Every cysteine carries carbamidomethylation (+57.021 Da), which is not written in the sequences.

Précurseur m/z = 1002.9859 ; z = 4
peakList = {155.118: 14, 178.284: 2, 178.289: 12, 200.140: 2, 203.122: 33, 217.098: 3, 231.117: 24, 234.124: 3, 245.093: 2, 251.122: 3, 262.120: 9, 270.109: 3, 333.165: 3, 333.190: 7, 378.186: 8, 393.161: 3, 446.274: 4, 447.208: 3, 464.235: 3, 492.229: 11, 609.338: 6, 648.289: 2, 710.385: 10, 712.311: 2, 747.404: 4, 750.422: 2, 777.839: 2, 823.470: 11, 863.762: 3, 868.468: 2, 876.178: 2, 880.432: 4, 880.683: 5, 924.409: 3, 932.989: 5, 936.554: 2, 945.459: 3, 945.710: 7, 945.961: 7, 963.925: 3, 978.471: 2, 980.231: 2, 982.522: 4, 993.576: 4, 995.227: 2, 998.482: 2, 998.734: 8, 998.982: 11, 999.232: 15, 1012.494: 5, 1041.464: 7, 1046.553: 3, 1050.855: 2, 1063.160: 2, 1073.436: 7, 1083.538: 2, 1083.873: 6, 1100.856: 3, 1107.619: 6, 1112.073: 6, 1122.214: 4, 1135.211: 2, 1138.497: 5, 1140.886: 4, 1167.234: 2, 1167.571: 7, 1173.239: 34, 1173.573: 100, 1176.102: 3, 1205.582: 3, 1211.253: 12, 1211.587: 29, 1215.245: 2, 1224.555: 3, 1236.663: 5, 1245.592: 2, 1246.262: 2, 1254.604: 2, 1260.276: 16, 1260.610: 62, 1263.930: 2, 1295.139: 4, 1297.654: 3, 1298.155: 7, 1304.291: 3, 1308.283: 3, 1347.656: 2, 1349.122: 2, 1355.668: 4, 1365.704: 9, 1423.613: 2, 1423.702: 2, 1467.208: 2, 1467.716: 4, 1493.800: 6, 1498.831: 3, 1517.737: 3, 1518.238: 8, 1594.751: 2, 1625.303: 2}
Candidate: VMFNPGDTITSHDGWQMQVEE[+14.0157]VKEENGLLTYIGTR [likely, 75%]; else VMFNPGDTITSHDGWQMQVE[+14.0157]EVKEENGLLTYIGTR [long shot, 10%]
Localization is not certain.
Source protein: RNA polymerase-associated protein RapA (rapA, P60241) | Location: 53-87 | Neutral mass: 4007.914 Da
Ions assigned (top candidate): 1173.573 [y31 3+ 13C]; 1260.610 [y33 3+ 13C]; 1173.239 [y31 3+]; 203.122 [a2]; 1211.587 [y32 3+ 13C]; 231.117 [b2]; 1260.276 [y33 3+]; 999.232 [parent-NH3 4+ 13C2]; 1211.253 [y32 3+]; 492.229 [b4]; 823.470 [y7]; 998.982 [parent-NH3 4+ 13C]; 710.385 [y6]; 262.120 [internal-FN]; 1365.704 [y12]; 998.734 [parent-NH3 4+]; 378.186 [b3]; 1518.238 [y26 2+ 13C]; 945.961 [y33 4+ 13C2]; 945.710 [y33 4+ 13C]; 1298.155 [y22 2+ 13C]; 333.190 [y3]; 1083.873 [y28 3+ 13C]; 1493.800 [y13]; 1107.619 [y10]; 609.338 [y5]; 1112.073 [y19 2+]; 1236.663 [y11]; 932.989 [y16 2+]; 993.576 [y9]; 1467.716 [y25 2+ 13C]; 982.522 [y17 2+]; 1140.886 [y30 3+]; 747.404 [y13 2+]; 446.274 [y4]; 1046.553 [y18 2+]; 464.235 [a4]; 393.161 [internal-MFN]; 234.124 [internal-FN-CO]; 1176.102 [y20 2+]; 270.109 [internal-PGD]; 1517.737 [y26 2+]; 1297.654 [y22 2+]; 945.459 [y33 4+]; 936.554 [y8]; 978.471 [y25 3+]; 868.468 [y15 2+]; 998.482 [parent-H2O 4+]; 1467.208 [y25 2+]; 1083.538 [y28 3+]; 1423.702 [y24 2+]

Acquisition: Sample species: Escherichia coli. The study examines how the 30S ribosomal subunit is recruited to mRNAs by ribosomal protein bS1 and RNA polymerase, combining cryo-EM, single-molecule fluorescence and whole-cell cross-linking mass spectrometry. These runs are peptide size-exclusion fractions of one cross-linked E. coli sample enriched by RNA polymerase (RpoB) pull-down, each injected once or twice. Sample details: fraction: peptide SEC fraction 6. Digested with trypsin. Instrument and fragmentation method: Orbitrap Fusion Lumos, HCD.